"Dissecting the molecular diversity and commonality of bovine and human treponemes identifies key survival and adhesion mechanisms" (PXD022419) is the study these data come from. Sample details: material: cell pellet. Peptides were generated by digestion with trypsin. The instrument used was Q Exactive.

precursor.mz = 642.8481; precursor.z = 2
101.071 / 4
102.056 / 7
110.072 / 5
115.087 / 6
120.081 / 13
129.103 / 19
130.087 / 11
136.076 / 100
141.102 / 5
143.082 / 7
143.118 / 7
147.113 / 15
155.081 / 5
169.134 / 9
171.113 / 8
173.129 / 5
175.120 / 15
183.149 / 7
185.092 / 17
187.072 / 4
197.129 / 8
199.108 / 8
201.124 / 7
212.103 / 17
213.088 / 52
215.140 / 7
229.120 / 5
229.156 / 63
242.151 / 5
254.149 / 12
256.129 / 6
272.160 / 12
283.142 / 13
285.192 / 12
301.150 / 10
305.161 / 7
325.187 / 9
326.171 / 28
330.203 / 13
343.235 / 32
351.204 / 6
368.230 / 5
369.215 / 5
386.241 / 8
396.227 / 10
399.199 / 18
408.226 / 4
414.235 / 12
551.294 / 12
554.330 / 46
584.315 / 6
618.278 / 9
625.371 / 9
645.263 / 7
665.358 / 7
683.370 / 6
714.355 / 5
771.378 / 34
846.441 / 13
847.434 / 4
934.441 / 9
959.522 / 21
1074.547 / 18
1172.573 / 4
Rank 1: IPDLYEPNPVK
Est. probability: 99%
Precursor mass error: +4.3 ppm
Cleavages seen: 7 of 10
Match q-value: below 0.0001
Protein match: Treponemal membrane protein A (HMPREF9195_01440, A0AA87NPU8)
Location: 152-162
Neutral mass: 1283.682 Da
Ion assignments: 102.056 = imm. E | 129.103 = y1-H2O | 130.087 = y1-NH3 | 136.076 = imm. Y | 147.113 = y1 | 169.134 = internal PV-CO | 183.149 = a2 | 185.092 = internal PD-CO | 197.129 = internal PV | 201.124 = internal DL-CO | 212.103 = internal PN | 213.088 = internal PD | 229.120 = internal DL | 229.156 = y2-NH3 | 326.171 = b3 | 343.235 = y3 | 408.226 = internal PNPV | 554.330 = y5 | 618.278 = internal PDLYE | 665.358 = y6-H2O | 683.370 = y6 | 846.441 = y7 | 959.522 = y8 | 1074.547 = y9